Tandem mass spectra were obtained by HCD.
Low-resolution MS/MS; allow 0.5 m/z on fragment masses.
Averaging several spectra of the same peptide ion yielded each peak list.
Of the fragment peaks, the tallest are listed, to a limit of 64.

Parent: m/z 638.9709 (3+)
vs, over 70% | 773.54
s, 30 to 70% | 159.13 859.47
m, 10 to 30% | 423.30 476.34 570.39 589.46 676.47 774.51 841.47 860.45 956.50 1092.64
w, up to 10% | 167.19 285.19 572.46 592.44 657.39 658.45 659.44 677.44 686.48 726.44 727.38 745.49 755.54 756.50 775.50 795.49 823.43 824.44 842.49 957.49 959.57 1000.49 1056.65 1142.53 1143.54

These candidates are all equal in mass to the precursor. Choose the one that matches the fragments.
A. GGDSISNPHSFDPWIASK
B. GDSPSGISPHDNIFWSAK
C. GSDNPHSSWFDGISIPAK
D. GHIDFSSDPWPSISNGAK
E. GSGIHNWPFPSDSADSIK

Pick D, GHIDFSSDPWPSISNGAK.

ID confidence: almost certain, 99%
Fragment matches: 476.34 [y5], 589.46 [y6], 676.47 [y7], 773.54 [y8], 959.57 [y9], 1056.65 [y10], 423.30 [b4], 570.39 [b5], 657.39 [b6], 859.47 [b8], 956.50 [b9], 1142.53 [b10], 755.54 [y8-H2O], 756.50 [y8-NH3], 795.49 [y15-H2O++], 726.44 [b7-H2O], 841.47 [b8-H2O], 167.19 [a2], 159.13 [Imm-W], 677.44 [y7 M+1], 727.38 [b7-H2O M+1], 774.51 [y8 M+1], 842.49 [b8-H2O M+1], 860.45 [b8 M+1], 957.49 [b9 M+1], 1143.54 [b10 M+1]